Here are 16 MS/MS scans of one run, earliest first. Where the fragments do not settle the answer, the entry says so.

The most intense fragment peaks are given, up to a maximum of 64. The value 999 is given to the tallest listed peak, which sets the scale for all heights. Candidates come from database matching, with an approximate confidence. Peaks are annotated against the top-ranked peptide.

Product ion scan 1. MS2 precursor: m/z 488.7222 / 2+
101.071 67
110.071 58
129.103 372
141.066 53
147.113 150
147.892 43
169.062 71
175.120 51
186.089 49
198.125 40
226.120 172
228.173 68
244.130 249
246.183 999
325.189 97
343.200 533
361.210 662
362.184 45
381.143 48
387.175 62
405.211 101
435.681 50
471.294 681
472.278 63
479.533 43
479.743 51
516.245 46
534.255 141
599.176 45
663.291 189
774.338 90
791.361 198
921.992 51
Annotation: 175.120 [y1 +R], 405.211 [y3 +TE], 534.255 [y4 +E], 663.291 [y5 +E], 791.361 [y6 +Q], 186.089 [b2 +AN], 516.245 [y4-18], 774.338 [y6-17], 387.175 [y6-18^2], 169.062 [b2-17], 101.071 [imm Q]
First choice: ANQEETER
Match confidence: 95%
Lower-ranked matches: n/a
Elemental formula: C37H61N13O18 | Share of listed intensity explained: 19% | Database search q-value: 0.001 | Precursor neutral mass: 975.430 Da | Residues whose order the peaks leave open: A1-N2, T6-E7

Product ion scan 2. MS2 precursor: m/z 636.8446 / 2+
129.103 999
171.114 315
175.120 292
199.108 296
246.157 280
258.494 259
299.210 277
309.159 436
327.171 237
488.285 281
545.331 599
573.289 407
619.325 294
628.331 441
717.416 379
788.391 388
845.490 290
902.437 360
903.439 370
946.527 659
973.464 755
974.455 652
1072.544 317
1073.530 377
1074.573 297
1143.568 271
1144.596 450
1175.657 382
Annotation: 175.120 [y1 +R], 246.157 [y2 +A], 488.285 [y4 +IE], 788.391 [y7 +GQD], 902.437 [y8 +N], 973.464 [y9 +A], 1072.544 [y10 +V], 1143.568 [y11 +A], 299.210 [b3 +KAV], 903.439 [y8 iso1]
First choice: KAVANGQDIEAR picked at isotope +1
Match confidence: 90%
Lower-ranked matches: n/a
Elemental formula: C52H90N18O19 | Share of listed intensity explained: 32% | Precursor neutral mass: 1271.675 Da (M+1 peak) | Residues whose order the peaks leave open: G6-D8, I9-E10

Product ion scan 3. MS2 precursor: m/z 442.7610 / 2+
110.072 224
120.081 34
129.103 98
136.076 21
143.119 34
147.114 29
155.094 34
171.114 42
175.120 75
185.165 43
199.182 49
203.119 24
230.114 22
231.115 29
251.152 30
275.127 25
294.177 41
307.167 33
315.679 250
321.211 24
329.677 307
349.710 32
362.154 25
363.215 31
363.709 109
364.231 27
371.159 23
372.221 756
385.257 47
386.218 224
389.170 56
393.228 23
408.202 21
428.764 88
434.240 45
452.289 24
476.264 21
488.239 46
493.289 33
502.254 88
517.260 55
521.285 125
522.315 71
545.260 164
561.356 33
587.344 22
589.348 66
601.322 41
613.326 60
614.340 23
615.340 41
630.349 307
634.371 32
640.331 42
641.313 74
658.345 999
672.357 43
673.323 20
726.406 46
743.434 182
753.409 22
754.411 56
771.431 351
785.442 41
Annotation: 147.114 [y1 +K], 502.254 [y4 +PEE], 615.340 [y5 +L], 672.357 [y6 +G], 785.442 [y7 +L], 393.228 [y7^2], 129.103 [y1-18], 185.165 [a2], 434.240 [p-17^2]
First choice: VLGLPEEK
Match confidence: 75%
Lower-ranked matches: n/a
Precursor neutral mass: 883.507 Da

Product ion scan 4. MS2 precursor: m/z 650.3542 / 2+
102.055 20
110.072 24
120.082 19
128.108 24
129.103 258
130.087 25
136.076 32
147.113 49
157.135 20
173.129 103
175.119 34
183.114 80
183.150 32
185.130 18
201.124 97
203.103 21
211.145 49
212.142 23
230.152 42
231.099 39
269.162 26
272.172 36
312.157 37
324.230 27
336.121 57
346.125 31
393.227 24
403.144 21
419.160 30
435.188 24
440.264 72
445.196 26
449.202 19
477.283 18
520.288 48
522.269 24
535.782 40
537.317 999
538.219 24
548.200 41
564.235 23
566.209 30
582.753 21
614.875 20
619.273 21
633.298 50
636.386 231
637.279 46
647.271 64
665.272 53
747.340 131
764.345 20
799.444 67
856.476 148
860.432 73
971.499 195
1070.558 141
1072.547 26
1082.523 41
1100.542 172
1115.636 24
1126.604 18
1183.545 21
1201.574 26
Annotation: 147.113 [y1 +K], 747.340 [y6], 860.432 [y7 +L], 1070.558 [y9 +PL], 535.782 [y9^2], 230.152 [b2 +TK], 129.103 [y1-18], 130.087 [y1-17], 212.142 [b2-18], 102.055 [imm E]
First choice: TKPLLPDEMQK
Match confidence: 65%
Lower-ranked matches: n/a
Precursor neutral mass: 1298.694 Da
Probable second peptide in the scan: VTEDGYVPPAPR, charge 2, m/z 650.84; its peaks: 175.119 [y1], 201.124 [b2], 272.172 [y2], 440.264 [y4], 445.196 [b4], 537.317 [y5], 636.386 [y6], 856.476 [y8], 971.499 [y9], 1100.542 [y10]

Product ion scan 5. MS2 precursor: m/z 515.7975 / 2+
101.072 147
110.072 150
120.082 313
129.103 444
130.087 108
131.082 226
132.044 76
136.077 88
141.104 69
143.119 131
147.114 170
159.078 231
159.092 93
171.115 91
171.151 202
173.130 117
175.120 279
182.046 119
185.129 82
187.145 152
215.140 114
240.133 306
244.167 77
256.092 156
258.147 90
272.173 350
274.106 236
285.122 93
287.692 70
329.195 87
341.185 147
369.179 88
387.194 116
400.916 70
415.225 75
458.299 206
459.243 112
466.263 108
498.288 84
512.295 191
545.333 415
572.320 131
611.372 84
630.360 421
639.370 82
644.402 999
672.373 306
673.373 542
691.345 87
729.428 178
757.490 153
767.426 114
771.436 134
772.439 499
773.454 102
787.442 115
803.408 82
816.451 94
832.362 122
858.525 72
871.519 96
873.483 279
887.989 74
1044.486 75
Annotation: 147.114 [y1 +K], 458.299 [y4 +PTI], 545.333 [y5 +S], 644.402 [y6 +V], 757.490 [y7 +I], 858.525 [y8 +T], 274.106 [b3 +GDT], 387.194 [b4 +I], 129.103 [y1-18], 130.087 [y1-17], 256.092 [b3-18], 369.179 [b4-18]
First choice: GDTIVSPTIK
Match confidence: 95%
Lower-ranked matches: n/a
Elemental formula: C45H79N11O16 | Share of listed intensity explained: 28% | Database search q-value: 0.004 | Precursor neutral mass: 1029.580 Da | Residues whose order the peaks leave open: G1-D2, P7-I9
Probable second peptide in the scan: GTVVTIEGPR, charge 2, m/z 514.80; its peaks: 159.078 [b2], 175.120 [y1], 258.147 [b3], 272.173 [y2], 329.195 [y3], 672.373 [y6], 771.436 [y7]

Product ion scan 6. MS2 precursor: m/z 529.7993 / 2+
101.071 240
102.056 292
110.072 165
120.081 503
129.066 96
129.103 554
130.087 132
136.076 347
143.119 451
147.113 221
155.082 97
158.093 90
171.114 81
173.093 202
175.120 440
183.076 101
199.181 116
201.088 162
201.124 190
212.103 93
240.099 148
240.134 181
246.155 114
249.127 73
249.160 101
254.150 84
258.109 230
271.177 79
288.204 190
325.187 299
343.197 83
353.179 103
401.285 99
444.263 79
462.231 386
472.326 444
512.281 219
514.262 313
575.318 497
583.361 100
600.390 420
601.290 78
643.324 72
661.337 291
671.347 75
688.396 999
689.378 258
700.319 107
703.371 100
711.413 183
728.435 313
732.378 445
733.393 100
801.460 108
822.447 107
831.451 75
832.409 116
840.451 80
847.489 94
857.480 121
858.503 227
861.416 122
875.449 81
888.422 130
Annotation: 175.120 [y1 +R], 246.155 [y2 +A], 462.231 [y4 +SE], 575.318 [y5 +L], 688.396 [y6 +I], 858.503 [y8 +GI], 201.088 [b2 +EA], 258.109 [b3 +G], 158.093 [y1-17], 183.076 [b2-18], 240.099 [b3-18], 353.179 [b4-18], 102.056 [a1], 173.093 [a2]
First choice: EAGIILSEAR
Match confidence: 98%
Lower-ranked matches: n/a
Elemental formula: C45H79N13O16 | Share of listed intensity explained: 30% | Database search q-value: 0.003 | Precursor neutral mass: 1057.584 Da | Residues whose order the peaks leave open: E1-A2, S7-E8
Probable second peptide in the scan: KQGEAFAEQQALLR, charge 3, m/z 530.29; its peaks: 288.204 [y2], 401.285 [y3], 472.326 [y4], 514.262 [b5], 857.480 [y7], 861.416 [b8]

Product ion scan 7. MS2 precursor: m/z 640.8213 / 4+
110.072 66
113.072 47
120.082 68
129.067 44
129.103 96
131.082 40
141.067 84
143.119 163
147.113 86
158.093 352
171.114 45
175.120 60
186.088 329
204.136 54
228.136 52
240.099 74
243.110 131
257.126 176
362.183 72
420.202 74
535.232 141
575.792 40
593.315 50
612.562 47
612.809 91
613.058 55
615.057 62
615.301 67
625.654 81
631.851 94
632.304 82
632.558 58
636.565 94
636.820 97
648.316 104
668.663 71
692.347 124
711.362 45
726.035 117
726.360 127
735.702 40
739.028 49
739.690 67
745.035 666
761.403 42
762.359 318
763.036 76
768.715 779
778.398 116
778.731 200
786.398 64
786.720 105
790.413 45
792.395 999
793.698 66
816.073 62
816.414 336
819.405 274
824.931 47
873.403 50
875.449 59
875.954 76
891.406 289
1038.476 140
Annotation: 175.120 [y1 +R], 593.315 [y9^2], 625.654 [y15^3], 668.663 [y16^3 +E], 692.347 [y17^3 +A], 726.035 [y18^3 +T], 745.035 [y19^3 +G], 768.715 [y20^3 +A], 792.395 [y21^3 +A], 816.073 [y22^3 +A], 186.088 [b2 +NA], 257.126 [b3 +A], 240.099 [b3-17], 158.093 [a2], 636.565 [p-17^4], 110.072 [imm H], 120.082 [imm F], 636.820 [p-17^4 iso1]
First choice: NAAAGTAEAEGRFEAERLEFHQR
Match confidence: 90%
Lower-ranked matches: n/a
Elemental formula: C108H166N36O37 | Share of listed intensity explained: 49% | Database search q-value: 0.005 | Precursor neutral mass: 2559.256 Da | Residues whose order the peaks leave open: A9-E14, A15-Q22
Probable second peptide in the scan: AGNFENLDNMR, charge 2, m/z 640.79; its peaks: 129.067 [b2], 243.110 [b3], 535.232 [y4], 648.316 [y5], 762.359 [y6], 891.406 [y7], 1038.476 [y8]

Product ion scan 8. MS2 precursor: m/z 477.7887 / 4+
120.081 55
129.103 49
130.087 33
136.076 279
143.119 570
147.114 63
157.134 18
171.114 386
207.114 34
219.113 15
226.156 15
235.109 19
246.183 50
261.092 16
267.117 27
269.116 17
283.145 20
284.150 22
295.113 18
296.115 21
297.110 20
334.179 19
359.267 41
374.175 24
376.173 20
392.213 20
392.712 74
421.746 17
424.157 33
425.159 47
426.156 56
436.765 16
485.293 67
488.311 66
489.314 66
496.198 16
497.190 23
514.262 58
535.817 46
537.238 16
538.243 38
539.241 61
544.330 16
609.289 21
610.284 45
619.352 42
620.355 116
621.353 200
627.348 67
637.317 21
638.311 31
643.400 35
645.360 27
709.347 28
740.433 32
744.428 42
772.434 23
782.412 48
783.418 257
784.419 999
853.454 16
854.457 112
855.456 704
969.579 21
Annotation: none
First choice: no peptide assigned
Precursor neutral mass: 1907.126 Da
Part of the spectrum fits: VAYMELVK, charge 2, m/z 476.77; its peaks: 147.114 [y1], 171.114 [b2], 246.183 [y2], 334.179 [b3], 359.267 [y3], 488.311 [y4], 619.352 [y5], 782.412 [y6], 853.454 [y7]

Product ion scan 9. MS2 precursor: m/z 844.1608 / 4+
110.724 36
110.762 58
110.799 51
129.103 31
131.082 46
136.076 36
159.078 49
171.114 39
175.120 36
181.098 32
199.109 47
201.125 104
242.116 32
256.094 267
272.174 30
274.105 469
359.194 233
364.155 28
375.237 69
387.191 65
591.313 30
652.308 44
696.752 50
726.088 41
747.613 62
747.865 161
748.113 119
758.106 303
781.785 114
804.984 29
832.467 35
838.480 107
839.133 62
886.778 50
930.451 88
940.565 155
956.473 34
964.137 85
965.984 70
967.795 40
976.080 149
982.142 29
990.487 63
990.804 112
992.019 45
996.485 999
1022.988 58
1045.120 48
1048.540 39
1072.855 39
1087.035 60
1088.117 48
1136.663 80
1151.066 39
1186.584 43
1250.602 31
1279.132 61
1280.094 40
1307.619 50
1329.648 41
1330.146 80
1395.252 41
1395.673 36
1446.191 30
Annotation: none
First choice: no confident match
Precursor neutral mass: 3372.614 Da

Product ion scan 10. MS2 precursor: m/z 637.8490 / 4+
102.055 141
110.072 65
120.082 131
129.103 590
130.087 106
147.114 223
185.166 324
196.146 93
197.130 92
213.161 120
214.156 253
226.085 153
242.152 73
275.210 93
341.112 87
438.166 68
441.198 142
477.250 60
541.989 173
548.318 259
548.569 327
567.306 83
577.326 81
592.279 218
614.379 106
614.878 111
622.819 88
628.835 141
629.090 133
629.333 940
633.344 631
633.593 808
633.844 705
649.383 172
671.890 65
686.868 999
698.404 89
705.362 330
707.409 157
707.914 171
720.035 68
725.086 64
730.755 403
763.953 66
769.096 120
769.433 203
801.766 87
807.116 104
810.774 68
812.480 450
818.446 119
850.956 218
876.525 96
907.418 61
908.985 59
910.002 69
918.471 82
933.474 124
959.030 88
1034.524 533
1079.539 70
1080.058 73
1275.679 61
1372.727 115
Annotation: 147.114 [y1 +K], 275.210 [y2 +K], 614.379 [y10^2], 671.890 [y11^2 +D], 707.409 [y12^2 +A], 763.953 [y13^2 +L], 812.480 [y14^2 +P], 541.989 [y14^3], 876.525 [y15^2 +K], 649.383 [y17^3 +GH], 698.404 [y18^3 +F], 730.755 [y19^3 +P], 548.318 [y19^4], 769.096 [y20^3 +D], 807.116 [y21^3 +N], 129.103 [y1-18], 130.087 [y1-17], 226.085 [b2-18], 341.112 [b3-18], 438.166 [b4-18], 907.418 [b8-18], 1079.539 [b19-17^2], 102.055 [a1], 633.344 [p-18^4], 633.593 [p-17^4], 567.306 [int(PFGHK)], 110.072 [imm H], 120.082 [imm F], 548.569 [y19^4 iso1], 614.878 [y10^2 iso1], 633.844 [p-17^4 iso1], 707.914 [y12^2 iso1], 769.433 [y20^3 iso1]
First choice: ENDPFGHKPLADVIRDLEQVKK
Match confidence: 99%
Lower-ranked matches: n/a
Elemental formula: C113H182N32O35 | Share of listed intensity explained: 54% | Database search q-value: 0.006 | Precursor neutral mass: 2547.367 Da | Residues whose order the peaks leave open: G6-H7, V13-V20
Probable second peptide in the scan: QITDLLDAAGMK, charge 2, m/z 638.33; its peaks: 242.152 [b2], 477.250 [y5], 592.279 [y6], 705.362 [y7], 818.446 [y8], 933.474 [y9], 1034.524 [y10]

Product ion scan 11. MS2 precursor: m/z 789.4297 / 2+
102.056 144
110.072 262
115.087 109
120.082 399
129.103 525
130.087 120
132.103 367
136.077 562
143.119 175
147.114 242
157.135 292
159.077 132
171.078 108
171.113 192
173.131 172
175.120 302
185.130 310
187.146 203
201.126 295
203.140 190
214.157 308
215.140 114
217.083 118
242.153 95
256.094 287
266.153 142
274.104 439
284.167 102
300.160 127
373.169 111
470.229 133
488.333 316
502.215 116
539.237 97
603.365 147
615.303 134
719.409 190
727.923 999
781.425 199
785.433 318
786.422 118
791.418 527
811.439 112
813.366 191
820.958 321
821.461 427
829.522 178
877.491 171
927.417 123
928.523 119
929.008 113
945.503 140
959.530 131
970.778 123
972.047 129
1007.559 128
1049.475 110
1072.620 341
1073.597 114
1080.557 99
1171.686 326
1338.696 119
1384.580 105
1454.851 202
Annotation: none
First choice: unassigned
Precursor neutral mass: 1576.845 Da

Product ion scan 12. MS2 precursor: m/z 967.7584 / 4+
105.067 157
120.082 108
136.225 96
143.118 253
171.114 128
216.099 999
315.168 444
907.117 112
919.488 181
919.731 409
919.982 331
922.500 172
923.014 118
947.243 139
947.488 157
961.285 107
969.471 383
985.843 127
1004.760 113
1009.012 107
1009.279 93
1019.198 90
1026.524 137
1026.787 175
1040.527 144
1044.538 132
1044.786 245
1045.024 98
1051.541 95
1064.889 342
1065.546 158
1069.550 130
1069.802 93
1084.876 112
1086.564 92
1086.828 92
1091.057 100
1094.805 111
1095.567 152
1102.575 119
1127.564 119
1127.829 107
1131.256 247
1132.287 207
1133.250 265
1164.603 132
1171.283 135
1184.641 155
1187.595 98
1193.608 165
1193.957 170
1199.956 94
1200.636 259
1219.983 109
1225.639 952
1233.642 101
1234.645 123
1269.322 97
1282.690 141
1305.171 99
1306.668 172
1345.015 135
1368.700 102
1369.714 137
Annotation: none
First choice: unassigned
Precursor neutral mass: 3867.004 Da

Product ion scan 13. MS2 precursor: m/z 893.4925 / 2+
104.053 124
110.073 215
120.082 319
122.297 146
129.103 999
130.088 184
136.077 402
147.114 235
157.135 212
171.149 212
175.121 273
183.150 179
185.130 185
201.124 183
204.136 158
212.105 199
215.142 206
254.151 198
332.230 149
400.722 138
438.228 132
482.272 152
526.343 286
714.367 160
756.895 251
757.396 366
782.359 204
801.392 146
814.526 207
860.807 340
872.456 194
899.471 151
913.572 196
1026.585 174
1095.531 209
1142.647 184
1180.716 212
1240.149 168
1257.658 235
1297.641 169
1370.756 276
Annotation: none
First choice: no reliable match
Precursor neutral mass: 1784.970 Da

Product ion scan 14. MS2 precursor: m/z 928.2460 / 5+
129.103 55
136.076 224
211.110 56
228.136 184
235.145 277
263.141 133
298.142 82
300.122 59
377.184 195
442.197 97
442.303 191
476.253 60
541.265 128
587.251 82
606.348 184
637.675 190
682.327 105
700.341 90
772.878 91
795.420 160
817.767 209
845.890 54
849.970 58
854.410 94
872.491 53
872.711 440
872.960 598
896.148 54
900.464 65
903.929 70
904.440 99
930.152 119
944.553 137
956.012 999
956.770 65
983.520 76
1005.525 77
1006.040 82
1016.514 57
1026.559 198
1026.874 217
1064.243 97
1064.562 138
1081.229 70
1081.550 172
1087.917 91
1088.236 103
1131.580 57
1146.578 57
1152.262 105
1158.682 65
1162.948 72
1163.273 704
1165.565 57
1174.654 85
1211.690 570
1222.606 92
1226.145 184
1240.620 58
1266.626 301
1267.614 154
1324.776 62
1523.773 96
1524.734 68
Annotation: none
First choice: not identified
Precursor neutral mass: 4636.194 Da

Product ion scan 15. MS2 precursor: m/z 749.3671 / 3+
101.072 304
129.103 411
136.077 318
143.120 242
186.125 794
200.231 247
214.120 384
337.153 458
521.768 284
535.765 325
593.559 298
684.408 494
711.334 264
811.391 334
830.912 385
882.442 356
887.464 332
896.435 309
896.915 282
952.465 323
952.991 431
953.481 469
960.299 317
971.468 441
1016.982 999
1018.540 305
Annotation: none
First choice: no reliable match
Precursor neutral mass: 2245.079 Da

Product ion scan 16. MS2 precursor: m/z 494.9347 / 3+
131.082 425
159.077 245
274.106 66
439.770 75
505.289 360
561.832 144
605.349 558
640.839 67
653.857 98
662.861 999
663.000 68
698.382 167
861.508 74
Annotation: none
First choice: none found
Precursor neutral mass: 1481.782 Da

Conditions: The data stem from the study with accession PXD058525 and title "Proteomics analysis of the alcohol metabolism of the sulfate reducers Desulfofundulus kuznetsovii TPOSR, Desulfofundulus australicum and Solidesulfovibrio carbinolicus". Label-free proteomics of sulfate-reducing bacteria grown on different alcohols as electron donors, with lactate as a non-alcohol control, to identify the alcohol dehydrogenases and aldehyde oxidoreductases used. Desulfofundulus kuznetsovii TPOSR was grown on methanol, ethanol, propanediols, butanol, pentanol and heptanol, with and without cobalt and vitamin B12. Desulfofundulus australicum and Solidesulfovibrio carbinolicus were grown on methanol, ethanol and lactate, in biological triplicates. The peptides result from digestion with trypsin. Spectra from Orbitrap Exploris 480, fragmentation method HCD.